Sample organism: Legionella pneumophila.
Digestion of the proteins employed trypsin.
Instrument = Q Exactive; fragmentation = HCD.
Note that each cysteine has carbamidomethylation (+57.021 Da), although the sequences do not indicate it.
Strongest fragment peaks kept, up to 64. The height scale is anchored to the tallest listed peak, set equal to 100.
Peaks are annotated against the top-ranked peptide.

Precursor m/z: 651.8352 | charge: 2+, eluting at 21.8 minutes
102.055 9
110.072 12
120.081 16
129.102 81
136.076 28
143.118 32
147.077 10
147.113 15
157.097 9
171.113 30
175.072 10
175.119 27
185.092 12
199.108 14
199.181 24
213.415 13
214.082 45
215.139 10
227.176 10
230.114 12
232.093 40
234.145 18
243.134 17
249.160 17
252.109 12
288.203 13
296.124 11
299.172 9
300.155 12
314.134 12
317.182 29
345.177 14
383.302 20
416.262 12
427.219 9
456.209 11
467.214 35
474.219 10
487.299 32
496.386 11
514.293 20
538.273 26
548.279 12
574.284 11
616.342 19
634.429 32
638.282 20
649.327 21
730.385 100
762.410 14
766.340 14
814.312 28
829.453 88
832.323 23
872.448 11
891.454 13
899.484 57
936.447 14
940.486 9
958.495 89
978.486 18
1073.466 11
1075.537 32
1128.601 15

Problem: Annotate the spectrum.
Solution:
ion	m/z
y1 +R	175.119
y2 +L	288.203
y3 +Q	416.262
y4 +A	487.299
y5 +E	616.342
y6 +N	730.385
y7 +V	829.453
y8 +E	958.495
y10 +GL	1128.601
b2 +SS	175.072
b3 +G	232.093
b4 +L	345.177
b5 +E	474.219
y8-H2O	940.486
b3-H2O	214.082
b5-H2O	456.209
a2	147.077
a4	317.182
internal-GLE	300.155
Imm-E	102.055

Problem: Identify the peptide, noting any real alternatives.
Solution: SSGLEVNEAQLR
Assignment confidence: very strong
Other candidates: none
Likely co-fragmented peptide: NHYGDTGSLAGLQAM[Oxidation]ADSK (3+, m/z 651.30): y1 147.113, y2 234.145, b2 252.109, y6 638.282, y7 766.340, b8 832.323, y9 936.447, b11 1073.466